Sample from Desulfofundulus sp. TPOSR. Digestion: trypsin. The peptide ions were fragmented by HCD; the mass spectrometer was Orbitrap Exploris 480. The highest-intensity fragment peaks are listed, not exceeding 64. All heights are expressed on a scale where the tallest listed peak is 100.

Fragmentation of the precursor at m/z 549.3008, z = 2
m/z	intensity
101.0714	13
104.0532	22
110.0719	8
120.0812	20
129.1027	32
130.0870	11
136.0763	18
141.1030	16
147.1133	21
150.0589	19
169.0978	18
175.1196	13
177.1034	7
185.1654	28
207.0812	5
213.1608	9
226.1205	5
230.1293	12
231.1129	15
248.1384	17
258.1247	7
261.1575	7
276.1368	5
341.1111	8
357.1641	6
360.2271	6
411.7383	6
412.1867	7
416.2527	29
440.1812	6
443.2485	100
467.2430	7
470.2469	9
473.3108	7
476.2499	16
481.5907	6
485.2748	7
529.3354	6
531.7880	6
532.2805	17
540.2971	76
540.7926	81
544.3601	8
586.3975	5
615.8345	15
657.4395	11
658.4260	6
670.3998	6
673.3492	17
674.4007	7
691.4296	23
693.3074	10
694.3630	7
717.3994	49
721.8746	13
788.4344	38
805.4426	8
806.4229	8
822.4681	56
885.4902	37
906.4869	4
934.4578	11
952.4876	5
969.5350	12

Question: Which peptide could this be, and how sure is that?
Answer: QFMFRLQK
Estimated probability: 0.98
Other contenders: none

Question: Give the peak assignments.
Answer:
- y1, 147.1133
- y4, 544.3601
- y5, 691.4296
- y6, 822.4681
- y6^2+, 411.7383
- y7, 969.5350
- y7^2+, 485.2748
- b2, 276.1368
- b7^2+, 476.2499
- y1-18, 129.1027
- y1-17, 130.0870
- y5-17, 674.4007
- y6-17, 805.4426
- b2-18, 258.1247
- b7-17, 934.4578
- b7-18^2+, 467.2430
- a1, 101.0714
- a2, 248.1384
- parent-18^2+, 540.2971
- parent-17^2+, 540.7926
- imm(M), 104.0532
- imm(F), 120.0812
Another precursor seems to contribute: VLPAGMLPATK [z=2] - b2 213.1608, y4 416.2527, y5 529.3354, y7 717.3994, y8 788.4344, y9 885.4902